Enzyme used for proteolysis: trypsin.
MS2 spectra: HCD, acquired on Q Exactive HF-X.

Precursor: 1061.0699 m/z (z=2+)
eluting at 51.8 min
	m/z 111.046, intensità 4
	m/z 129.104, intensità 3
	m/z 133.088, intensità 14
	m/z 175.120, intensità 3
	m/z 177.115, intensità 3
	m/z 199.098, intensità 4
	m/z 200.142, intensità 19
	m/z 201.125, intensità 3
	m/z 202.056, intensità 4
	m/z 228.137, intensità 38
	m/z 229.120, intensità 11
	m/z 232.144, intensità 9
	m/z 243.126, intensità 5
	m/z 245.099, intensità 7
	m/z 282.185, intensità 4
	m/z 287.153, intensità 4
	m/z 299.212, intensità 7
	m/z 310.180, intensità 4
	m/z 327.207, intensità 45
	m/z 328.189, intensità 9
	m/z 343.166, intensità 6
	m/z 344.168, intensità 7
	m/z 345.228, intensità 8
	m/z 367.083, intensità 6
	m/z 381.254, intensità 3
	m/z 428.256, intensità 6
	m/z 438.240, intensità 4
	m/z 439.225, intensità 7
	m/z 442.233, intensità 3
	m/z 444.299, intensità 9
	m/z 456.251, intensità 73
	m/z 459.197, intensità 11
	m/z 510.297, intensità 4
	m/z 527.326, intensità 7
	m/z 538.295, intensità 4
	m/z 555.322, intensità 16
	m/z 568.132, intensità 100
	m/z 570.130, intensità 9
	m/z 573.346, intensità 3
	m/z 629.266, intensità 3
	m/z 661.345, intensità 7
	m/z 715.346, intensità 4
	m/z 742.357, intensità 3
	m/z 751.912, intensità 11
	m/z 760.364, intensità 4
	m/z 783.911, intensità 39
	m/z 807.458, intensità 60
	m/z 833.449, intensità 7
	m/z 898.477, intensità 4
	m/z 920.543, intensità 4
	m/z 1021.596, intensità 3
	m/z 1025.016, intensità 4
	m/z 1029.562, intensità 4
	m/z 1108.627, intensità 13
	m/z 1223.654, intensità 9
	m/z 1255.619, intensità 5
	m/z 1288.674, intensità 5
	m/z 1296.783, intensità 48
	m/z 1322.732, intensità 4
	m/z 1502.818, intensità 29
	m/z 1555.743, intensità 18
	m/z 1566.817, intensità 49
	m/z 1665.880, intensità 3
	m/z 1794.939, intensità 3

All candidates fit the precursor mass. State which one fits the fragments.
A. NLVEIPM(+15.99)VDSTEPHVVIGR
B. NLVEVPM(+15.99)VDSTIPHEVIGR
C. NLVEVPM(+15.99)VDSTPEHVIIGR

Choice B (NLVEVPM(+15.99)VDSTIPHEVIGR).

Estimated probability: 99%
What each peak is: y1 (175.120), a2 (200.142), internal-VE-CO (201.125), b2 (228.137), internal-VE (229.120), y2 (232.144), internal-PM(+15.99) (245.099), a3 (299.212), b3-NH3 (310.180), b3 (327.207), internal-VEV (328.189), internal-VPM(+15.99) (344.168), y3 (345.228), a4 (428.256), b4-H2O (438.240), b4-NH3 (439.225), y4 (444.299), b4 (456.251), internal-PM(+15.99)VD (459.197), a5 (527.326), b5-NH3 (538.295), b5 (555.322), y5 (573.346), y14-CH4SO(2+) (751.912), y14(2+) (783.911), y7 (807.458), y15(2+) (833.449), b8 (898.477), y8 (920.543), y9 (1021.596), y10 (1108.627), y11 (1223.654), y12 (1322.732), y14-CH4SO (1502.818), y14 (1566.817), y15 (1665.880), y16 (1794.939)